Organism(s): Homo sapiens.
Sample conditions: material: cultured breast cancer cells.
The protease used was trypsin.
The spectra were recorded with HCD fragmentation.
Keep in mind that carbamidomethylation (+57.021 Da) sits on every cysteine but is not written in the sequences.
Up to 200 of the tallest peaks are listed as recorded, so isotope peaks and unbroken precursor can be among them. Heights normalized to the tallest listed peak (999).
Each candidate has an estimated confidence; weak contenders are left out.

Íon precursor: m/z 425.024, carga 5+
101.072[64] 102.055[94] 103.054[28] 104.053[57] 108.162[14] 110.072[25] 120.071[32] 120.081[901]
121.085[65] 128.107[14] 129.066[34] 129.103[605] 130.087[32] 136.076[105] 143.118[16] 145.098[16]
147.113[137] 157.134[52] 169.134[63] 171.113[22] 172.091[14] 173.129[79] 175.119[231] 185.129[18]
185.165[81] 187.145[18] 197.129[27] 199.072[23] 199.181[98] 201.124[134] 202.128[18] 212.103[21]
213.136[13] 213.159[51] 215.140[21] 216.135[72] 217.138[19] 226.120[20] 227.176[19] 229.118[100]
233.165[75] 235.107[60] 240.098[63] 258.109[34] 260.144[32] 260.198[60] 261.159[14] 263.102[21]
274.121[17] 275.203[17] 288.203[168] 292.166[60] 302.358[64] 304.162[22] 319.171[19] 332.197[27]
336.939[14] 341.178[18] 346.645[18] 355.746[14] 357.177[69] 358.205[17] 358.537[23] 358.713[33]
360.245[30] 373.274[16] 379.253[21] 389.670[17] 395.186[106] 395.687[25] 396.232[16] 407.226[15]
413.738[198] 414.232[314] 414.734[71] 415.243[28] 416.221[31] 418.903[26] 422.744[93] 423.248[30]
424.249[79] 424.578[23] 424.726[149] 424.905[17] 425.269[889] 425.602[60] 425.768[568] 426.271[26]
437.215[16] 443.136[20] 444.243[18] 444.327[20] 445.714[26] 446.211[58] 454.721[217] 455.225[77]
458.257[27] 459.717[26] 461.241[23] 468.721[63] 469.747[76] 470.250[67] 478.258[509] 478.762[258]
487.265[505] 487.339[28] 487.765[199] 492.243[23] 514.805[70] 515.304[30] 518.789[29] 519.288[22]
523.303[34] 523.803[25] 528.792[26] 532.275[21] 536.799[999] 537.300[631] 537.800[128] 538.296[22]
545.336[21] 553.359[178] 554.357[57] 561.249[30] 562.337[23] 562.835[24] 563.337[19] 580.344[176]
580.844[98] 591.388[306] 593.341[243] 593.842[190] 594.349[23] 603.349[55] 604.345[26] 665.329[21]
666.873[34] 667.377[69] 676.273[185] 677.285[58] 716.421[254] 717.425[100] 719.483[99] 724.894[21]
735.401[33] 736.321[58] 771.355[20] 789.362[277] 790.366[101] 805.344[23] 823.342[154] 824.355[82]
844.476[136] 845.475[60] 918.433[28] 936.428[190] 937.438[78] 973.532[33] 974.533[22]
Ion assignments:
  175.119 y1 +R
  288.203 y2 +L
  213.136 y3²⁺ +H
  553.359 y4 +K
  716.421 y5 +Y
  358.713 y5²⁺
  844.476 y6 +Q
  422.744 y6²⁺
  973.532 y7 +E
  487.265 y7²⁺
  536.799 y8²⁺ +V
  358.205 y8³⁺
  593.341 y9²⁺ +I
  666.873 y10²⁺ +F
  201.124 b2 +IS
  458.257 b4 +KE
  789.362 b7 +SED
  395.186 b7²⁺
  936.428 b8 +F
  468.721 b8²⁺
  414.232 y6-NH3²⁺
  478.258 y7-H2O²⁺
  771.355 b7-H2O
  918.433 b8-H2O
  459.717 b8-H2O²⁺
  173.129 a2
  185.165 int(IV-CO)
  213.159 int(IV)
  216.135 int(SK)
  229.118 int(VE)
  233.165 int(FI-CO)
  235.107 int(DF-CO)
  240.098 int(EQ-H2O)
  258.109 int(EQ)
  261.159 int(FI)
  263.102 int(DF)
  292.166 int(YK)
  357.177 int(VEQ)
  101.072 imm(Q)
  102.055 imm(E)
  110.072 imm(H)
  120.081 imm(F)
  136.076 imm(Y)
  121.085 imm(F) M+1
  202.128 b2 M+1
  217.138 int(SK) M+1
  358.537 y8³⁺ M+1
  395.687 b7²⁺ M+1
  414.734 y6-NH3²⁺ M+1
  423.248 y6²⁺ M+1
  478.762 y7-H2O²⁺ M+1
  487.765 y7²⁺ M+1
  537.300 y8²⁺ M+1
  537.800 y8²⁺ M+2
  554.357 y4 M+1
  593.842 y9²⁺ M+1
  717.425 y5 M+1
  790.366 b7 M+1
  845.475 y6 M+1
  937.438 b8 M+1
  974.533 y7 M+1
Candidate: ISKESEDFIVEQYKHLR
Assignment confidence: firm
Other contenders: none
PTMs: none
Calculated mass: 2120.0902 Da
Share of listed intensity explained: 57%
Cleavages seen: 12 of 16
Source protein: DNA replication licensing factor MCM6 (MCM6, Q14566)
Position in protein: 586-602
Neutral mass: 2120.084 Da
Order not fixed by the main ion series: I1-S2, K3-E4, S5-D7